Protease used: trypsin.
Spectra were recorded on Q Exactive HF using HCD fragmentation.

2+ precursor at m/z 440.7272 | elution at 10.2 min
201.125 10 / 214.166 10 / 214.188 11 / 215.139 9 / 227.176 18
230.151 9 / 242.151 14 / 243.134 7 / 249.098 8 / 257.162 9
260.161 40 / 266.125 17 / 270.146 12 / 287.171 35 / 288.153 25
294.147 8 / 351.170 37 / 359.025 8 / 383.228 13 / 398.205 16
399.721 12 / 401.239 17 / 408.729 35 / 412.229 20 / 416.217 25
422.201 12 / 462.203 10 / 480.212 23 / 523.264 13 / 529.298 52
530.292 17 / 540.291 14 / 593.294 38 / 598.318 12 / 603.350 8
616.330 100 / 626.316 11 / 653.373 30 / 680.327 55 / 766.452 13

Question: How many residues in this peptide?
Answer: Residues: 7.

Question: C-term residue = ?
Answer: It is lysine (K).

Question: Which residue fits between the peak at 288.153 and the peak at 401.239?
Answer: Spacing 113.086 -> leucine or isoleucine (L/I), residue mass 113.084.

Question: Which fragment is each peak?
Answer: y2-CH4SO (230.151); a2 (260.161); b2-H2O (270.146); y3-CH4SO (287.171); b2 (288.153); y2 (294.147); y3 (351.170); b3-H2O (383.228); b3 (401.239); p-CH4SO++ (408.729); y4-H2O (462.203); y4 (480.212); y5-CH4SO (529.298); y5 (593.294); y6-CH4SO (616.330); y6 (680.327)

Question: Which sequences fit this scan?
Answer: K(lac)SLEGM(ox)K (good)